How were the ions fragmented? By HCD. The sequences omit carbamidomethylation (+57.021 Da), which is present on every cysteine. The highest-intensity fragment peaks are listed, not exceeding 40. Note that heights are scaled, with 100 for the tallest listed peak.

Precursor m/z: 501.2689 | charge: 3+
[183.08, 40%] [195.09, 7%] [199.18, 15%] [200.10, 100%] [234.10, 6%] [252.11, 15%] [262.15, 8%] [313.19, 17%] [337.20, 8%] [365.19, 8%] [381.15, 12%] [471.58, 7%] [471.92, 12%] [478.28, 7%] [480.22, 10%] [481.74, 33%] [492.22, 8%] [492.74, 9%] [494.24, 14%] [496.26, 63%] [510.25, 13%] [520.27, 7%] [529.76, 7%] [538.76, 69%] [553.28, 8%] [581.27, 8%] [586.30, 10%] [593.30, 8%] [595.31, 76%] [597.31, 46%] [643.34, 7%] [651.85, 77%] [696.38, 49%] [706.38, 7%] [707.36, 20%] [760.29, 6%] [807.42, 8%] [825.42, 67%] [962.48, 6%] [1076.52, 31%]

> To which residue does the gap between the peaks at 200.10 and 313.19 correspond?
Peak-to-peak difference 113.09; matches leucine or isoleucine (L/I), residue mass 113.08.

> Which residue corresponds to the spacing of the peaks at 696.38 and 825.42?
Subtraction gives 129.04, which matches the residue mass of glutamate (E) (129.04).

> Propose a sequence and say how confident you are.
AQIIGGHEVTPHSR (prob. 99%)

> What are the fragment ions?
y2+ 262.15
y4+ 496.26
y5+ 597.31
y6+ 696.38
y7+ 825.42
y8+ 962.48
y8++ 481.74
y9++ 510.25
y10+ 1076.52
y10++ 538.76
y11++ 595.31
y12++ 651.85
b2+ 200.10
b3+ 313.19
y10-H2O++ 529.76
y11-H2O++ 586.30
y12-NH3++ 643.34
y13-NH3++ 707.36
b2-NH3+ 183.08
internal-GH 195.09
internal-GGH 252.11
internal-IGGH 365.19
internal-GGHE 381.15

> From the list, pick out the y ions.
y2, y4, y5, y6, y7, y8, y9, y10, y11 and y12.

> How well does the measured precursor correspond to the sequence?
The expected m/z is 501.2672, making the error +3.4 ppm.